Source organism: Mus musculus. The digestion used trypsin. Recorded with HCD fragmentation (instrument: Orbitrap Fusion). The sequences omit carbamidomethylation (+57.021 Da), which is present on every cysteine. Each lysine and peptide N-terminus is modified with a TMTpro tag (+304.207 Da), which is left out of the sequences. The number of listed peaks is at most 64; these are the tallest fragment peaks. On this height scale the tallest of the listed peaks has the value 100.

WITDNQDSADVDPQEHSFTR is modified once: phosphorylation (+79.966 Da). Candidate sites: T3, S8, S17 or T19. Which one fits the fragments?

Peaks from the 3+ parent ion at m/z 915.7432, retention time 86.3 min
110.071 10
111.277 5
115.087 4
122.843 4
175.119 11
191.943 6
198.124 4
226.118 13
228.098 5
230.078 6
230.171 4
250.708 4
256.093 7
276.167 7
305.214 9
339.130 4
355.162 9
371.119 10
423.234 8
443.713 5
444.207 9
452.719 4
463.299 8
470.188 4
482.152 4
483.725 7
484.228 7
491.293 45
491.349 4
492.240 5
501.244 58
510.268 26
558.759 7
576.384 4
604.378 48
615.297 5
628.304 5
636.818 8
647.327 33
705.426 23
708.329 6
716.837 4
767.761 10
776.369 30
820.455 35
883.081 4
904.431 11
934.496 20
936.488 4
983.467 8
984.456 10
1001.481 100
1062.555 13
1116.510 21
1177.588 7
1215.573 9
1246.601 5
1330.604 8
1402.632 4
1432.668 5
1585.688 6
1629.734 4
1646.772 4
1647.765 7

The modification sits at S8, so the peptide is WITDNQDS(ph)ADVDPQEHSFTR. The ion evidence from b3 at 705.426, b4 at 820.455 and b5 at 934.496 matches a modified S8 and not a modification on T3. S8, not S17, is consistent with y8^2 at 501.244, y5 at 647.327 and y8 at 1001.481. On the basis of y8^2 at 501.244, y5 at 647.327 and y8 at 1001.481, the site that fits is S8, not T19.

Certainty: very high
Fragment assignments:
imm. H	110.07
y1	175.12
int(PQ-28)	198.12
int(PQ)	226.12
int(DN)	230.08
y2	276.17
intact tag	305.21
int(PQE)	355.16
y3	423.23
y7-18^2	443.71
y7-17^2	444.21
y7^2	452.72
a1	463.30
int(DPQE)	470.19
b1	491.29
y8-18^2	492.24
y8^2	501.24
y4	510.27
y9^2	558.76
a2	576.38
b2	604.38
y5	647.33
b3	705.43
y6	776.37
b4	820.46
parent-98^3	883.08
y7	904.43
b5	934.50
y8-18	983.47
y8-17	984.46
y8	1001.48
b6	1062.56
y9	1116.51
b7	1177.59
y10	1215.57
b8-98	1246.60
y11	1330.60
b10-98	1432.67
y14-98	1585.69
b12-98	1646.77
b12-98 iso1	1647.77